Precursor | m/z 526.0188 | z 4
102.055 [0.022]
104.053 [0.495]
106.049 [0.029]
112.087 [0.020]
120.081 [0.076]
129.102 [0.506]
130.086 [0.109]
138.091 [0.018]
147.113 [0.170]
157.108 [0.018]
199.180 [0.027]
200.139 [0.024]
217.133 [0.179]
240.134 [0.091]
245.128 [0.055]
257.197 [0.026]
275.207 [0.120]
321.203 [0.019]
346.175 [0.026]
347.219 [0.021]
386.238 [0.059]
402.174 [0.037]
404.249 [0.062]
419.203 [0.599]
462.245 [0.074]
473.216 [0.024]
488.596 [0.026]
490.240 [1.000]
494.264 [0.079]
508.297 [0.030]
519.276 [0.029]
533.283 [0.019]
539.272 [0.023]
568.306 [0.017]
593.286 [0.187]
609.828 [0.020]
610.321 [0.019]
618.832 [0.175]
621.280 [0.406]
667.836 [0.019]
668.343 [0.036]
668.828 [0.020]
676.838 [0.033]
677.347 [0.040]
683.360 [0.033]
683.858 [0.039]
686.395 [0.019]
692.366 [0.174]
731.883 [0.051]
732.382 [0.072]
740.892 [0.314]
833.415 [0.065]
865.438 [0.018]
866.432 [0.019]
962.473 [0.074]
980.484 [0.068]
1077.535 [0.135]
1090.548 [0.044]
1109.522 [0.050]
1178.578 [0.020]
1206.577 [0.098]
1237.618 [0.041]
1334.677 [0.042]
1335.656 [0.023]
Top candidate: RFDAMPFTLRAFEDEKK
Reliability: very strong
Modified residues: none; Elemental formula: C95H145N25O27S; Monoisotopic mass: 2100.0462 Da; Explained intensity: 83%; Neutral mass: 2100.046 Da; Stretches of unproven order: R1-D3, L9-E13
Peak assignments: 147.113 [y1], 275.207 [y2], 404.249 [y3], 519.276 [y4], 568.306 [y9²⁺], 618.832 [y10²⁺], 692.366 [y11²⁺], 740.892 [y12²⁺], 494.264 [y12³⁺], 419.203 [b3], 490.240 [b4], 621.280 [b5], 129.102 [y1-H2O], 130.086 [y1-NH3], 257.197 [y2-H2O], 386.238 [y3-H2O], 609.828 [y10-H2O²⁺], 610.321 [y10-NH3²⁺], 683.360 [y11-H2O²⁺], 683.858 [y11-NH3²⁺], 731.883 [y12-H2O²⁺], 732.382 [y12-NH3²⁺], 833.415 [y14-NH3²⁺], 402.174 [b3-NH3], 473.216 [b4-NH3], 462.245 [a4], 593.286 [a5], 217.133 [internal PF-CO], 245.128 [internal PF], 346.175 [internal PFT], 686.395 [internal PFTLRA], 102.055 [E immonium], 104.053 [M immonium], 112.087 [R-NH3 immonium], 120.081 [F immonium]

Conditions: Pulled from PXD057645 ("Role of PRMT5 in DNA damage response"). The sample originates from Homo sapiens. Digestion enzyme: trypsin. The fragmentation method was HCD, and the measurements were made on Orbitrap Exploris 240.